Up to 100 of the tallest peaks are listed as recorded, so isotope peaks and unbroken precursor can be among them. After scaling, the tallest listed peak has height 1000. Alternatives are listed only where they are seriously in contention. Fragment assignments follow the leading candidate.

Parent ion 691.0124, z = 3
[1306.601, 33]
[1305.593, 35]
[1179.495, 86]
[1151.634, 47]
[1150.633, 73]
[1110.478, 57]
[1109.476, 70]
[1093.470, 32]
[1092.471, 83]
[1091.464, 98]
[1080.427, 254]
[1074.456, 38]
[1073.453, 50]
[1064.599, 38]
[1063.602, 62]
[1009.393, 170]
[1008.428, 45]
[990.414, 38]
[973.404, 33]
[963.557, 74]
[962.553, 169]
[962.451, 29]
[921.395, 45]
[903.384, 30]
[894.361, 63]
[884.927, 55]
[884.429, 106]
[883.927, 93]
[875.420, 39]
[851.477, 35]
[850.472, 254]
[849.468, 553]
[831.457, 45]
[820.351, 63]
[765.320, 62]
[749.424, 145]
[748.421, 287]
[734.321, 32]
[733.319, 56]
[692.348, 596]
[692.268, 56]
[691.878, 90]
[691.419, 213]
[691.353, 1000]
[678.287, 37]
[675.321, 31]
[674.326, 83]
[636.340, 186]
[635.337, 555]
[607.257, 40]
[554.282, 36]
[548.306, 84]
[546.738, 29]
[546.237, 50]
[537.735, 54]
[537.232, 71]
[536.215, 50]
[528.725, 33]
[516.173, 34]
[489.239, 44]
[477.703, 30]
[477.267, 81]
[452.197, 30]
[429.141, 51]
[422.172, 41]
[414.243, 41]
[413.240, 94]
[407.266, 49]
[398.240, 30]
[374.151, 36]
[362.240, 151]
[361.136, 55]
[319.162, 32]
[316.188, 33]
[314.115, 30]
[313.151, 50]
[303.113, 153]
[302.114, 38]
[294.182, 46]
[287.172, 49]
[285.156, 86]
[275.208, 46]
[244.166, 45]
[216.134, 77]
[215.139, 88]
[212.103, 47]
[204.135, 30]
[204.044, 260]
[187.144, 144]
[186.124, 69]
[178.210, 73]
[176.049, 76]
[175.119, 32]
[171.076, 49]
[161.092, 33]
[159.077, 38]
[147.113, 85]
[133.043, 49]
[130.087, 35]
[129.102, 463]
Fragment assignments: 147.113 -> y_1 | 275.208 -> y_2 | 362.240 -> y_3 | 477.267 -> y_4 | 548.306 -> y_5 | 635.337 -> y_6 | 748.421 -> y_7 | 849.468 -> y_8 | 962.553 -> y_9 | 1063.602 -> y_10 | 1150.633 -> y_11 | 159.077 -> b_2 | 287.172 -> b_3 | 733.319 -> b_6 | 820.351 -> b_7 | 921.395 -> b_8 | 1008.428 -> b_9 | 1109.476 -> b_10 | 129.102 -> y_1-H2O | 130.087 -> y_1-NH3 | 831.457 -> y_8-H2O | 883.927 -> y_16-H2O 2+ | 903.384 -> b_8-H2O | 452.197 -> b_8-H2O 2+ | 990.414 -> b_9-H2O | 1091.464 -> b_10-H2O | 546.237 -> b_10-H2O 2+ | 1305.593 -> b_12-H2O | 186.124 -> internal-GK | 187.144 -> internal-TL-CO | 215.139 -> internal-TL | 216.134 -> internal-SK | 316.188 -> internal-TLT | 361.136 -> internal-SADS | 546.738 -> b_10-H2O 2+ 13C | 636.340 -> y_6 13C | 734.321 -> b_6 13C | 749.424 -> y_7 13C | 850.472 -> y_8 13C | 851.477 -> y_8 13C2 | 884.429 -> y_16-H2O 2+ 13C | 884.927 -> y_16-H2O 2+ 13C2 | 963.557 -> y_9 13C | 1064.599 -> y_10 13C | 1092.471 -> b_10-H2O 13C | 1093.470 -> b_10-H2O 13C2 | 1110.478 -> b_10 13C | 1151.634 -> y_11 13C | 1306.601 -> b_12-H2O 13C
Matches:
#1 TGKW[+15.9949]EDSTSTLTISADSKK (confidence 99%)
PTMs: oxidation on W4; Formula: C87H143N23O35; Calculated monoisotopic mass: 2070.0117 Da; Precursor mass error: +1.8 ppm; Share of listed intensity explained: 52%; Backbone bonds with an ion: 15 of 18; Neutral mass: 2070.015 Da; Residues whose order the peaks leave open: T1-G2, W4-D6

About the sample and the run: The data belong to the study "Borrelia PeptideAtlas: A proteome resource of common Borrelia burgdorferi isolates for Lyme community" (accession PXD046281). The specimen is from Borreliella burgdorferi. Conditions of this sample: run type: fraction series; strain: B31-5A4; extract: total proteome, high pH reversed-phase fractionation; fraction: fraction 3.